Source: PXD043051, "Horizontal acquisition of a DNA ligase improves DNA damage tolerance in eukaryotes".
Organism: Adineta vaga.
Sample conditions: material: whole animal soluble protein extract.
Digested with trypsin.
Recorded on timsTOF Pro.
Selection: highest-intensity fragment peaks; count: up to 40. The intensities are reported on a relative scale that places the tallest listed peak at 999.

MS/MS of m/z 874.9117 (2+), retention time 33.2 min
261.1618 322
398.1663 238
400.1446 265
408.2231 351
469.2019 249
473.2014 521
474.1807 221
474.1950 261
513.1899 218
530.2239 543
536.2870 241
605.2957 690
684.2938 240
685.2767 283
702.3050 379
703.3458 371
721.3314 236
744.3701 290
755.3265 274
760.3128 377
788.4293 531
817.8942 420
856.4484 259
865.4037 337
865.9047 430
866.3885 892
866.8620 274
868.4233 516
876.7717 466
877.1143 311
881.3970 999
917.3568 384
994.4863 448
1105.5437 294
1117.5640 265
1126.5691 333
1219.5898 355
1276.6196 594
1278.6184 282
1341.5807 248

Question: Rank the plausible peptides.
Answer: NTEQGPQISEEQFNK
Assignment confidence: almost certain

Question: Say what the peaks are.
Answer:
- 408.2231: y3
- 536.2870: y4
- 881.3970: y7
- 994.4863: y8
- 1219.5898: y10
- 1276.6196: y11
- 817.8942: y14^2
- 473.2014: b4
- 530.2239: b5
- 755.3265: b7
- 868.4233: b8
- 1341.5807: b12
- 513.1899: b5-NH3
- 865.9047: p-H2O^2
- 866.3885: p-NH3^2
- 474.1807: internal-SEEQ